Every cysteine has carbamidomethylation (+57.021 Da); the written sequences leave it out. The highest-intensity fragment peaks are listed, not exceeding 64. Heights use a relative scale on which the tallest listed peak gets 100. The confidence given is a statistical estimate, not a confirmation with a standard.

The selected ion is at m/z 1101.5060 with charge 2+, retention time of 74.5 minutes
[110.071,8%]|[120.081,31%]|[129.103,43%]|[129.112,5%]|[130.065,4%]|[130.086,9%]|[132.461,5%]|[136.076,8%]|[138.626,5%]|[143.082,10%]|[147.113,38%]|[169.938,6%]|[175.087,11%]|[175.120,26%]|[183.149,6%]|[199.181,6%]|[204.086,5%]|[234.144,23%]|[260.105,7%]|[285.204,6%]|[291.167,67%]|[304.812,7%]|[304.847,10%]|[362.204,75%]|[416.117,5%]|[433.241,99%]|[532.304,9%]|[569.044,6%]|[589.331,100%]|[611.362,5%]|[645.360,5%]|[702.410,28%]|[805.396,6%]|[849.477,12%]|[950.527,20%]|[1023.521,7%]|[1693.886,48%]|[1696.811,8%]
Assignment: (carb)-LDCTTAGWGSCTFIGVAAGSK, confident, 99%
Modified residues: carbamylation on the N-terminus
Elemental formula: C93H144N26O32S2
Calculated monoisotopic mass: 2200.9881 Da
Mass error: +4.2 ppm
Bonds covered: 10 of 20
From protein: All-trans-retinol dehydrogenase [NAD(+)] ADH4 (ADH4, P08319)
Measured neutral mass: 2200.997 Da
Order not shown by the fragments: L1-C11
Annotation:
- immonium F, 120.081
- a1+, 129.103
- y1-NH3+, 130.086
- AA internal, 143.082
- y1+, 147.113
- y2+, 234.144
- y3+, 291.167
- y4+, 362.204
- y5+, 433.241
- y6+, 532.304
- y7+, 589.331
- y8+, 702.410
- y9+, 849.477
- y10+, 950.527

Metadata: Sample: Homo sapiens. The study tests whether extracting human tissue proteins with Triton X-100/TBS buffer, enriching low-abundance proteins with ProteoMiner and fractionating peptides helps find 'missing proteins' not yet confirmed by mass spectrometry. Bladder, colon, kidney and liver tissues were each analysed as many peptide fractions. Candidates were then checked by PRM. Sample details: material: liver tissue; method: LC-MS/MS, Q Exactive HF. Fragmentation by HCD.